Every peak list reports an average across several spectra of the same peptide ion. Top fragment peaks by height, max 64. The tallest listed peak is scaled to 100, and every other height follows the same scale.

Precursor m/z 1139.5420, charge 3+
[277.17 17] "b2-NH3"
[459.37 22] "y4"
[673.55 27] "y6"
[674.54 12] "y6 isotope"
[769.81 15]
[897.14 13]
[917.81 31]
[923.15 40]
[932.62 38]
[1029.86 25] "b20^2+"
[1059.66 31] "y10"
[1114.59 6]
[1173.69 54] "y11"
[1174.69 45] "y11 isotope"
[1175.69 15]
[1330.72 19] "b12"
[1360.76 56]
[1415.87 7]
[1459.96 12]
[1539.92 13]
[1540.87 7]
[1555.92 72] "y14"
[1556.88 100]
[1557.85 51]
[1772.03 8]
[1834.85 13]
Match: HRPSSGSNSSFWTTNSGAPVWNNNSALTVGQR, probability 90%
Formula: C145H218N48O49
Protein: Catalase isozyme 1 (CAT1, P18122)
Position in protein: 6-37

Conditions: Taxon: Zea mays. Fragmentation was carried out by HCD. MS2 resolution: low (0.5 m/z tolerance).